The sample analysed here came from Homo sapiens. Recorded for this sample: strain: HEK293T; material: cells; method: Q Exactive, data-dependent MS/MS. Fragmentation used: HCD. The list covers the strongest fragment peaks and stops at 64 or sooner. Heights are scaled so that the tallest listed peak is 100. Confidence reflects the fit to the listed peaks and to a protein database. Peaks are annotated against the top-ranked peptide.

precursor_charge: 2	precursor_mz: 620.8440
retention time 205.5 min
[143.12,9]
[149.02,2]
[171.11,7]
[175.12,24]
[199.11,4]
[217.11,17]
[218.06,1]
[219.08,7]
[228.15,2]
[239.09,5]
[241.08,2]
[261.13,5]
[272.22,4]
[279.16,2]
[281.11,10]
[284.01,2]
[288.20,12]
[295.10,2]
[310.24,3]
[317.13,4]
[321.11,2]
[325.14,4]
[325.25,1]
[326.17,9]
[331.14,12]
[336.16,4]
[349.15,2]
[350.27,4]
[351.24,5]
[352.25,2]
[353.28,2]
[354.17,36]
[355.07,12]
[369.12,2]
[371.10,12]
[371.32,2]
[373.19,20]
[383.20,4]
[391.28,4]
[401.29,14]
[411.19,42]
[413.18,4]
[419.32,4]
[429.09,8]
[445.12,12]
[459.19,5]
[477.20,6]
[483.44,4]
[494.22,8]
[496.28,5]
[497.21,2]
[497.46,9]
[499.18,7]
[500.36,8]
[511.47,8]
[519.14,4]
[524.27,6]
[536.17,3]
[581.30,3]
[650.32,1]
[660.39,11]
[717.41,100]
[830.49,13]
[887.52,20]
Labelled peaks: [(175.12, "y1 +R"), (288.20, "y2 +I"), (401.29, "y3 +L"), (500.36, "y4 +V"), (660.39, "y5 +C(+57.02)"), (717.41, "y6 +G"), (830.49, "y7 +L"), (887.52, "y8 +G"), (241.08, "b2 +(-17.03)-QE"), (354.17, "b3 +L"), (411.19, "b4 +G"), (524.27, "b5 +L"), (581.30, "b6 +G"), (336.16, "b3-H2O"), (326.17, "a3"), (383.20, "a4"), (496.28, "a5"), (143.12, "LG-CO internal"), (171.11, "LG internal"), (218.06, "GC(+57.02) internal"), (317.13, "GC(+57.02)V internal")]
Interpretation: (-17.03)-QELGLGC(+57.02)VLIR (almost certain)
Modified residues: cyclisation to pyroglutamate on the N-terminus and carbamidomethylation on C7 | Elemental formula: C54H93N15O16S | Calculated monoisotopic mass: 1239.6645 Da | Precursor mass error: +7.2 ppm | Intensity explained: 59% | Bond coverage: 9 of 10 | From protein: Adenine phosphoribosyltransferase (APRT, P07741) | Precursor neutral mass: 1239.673 Da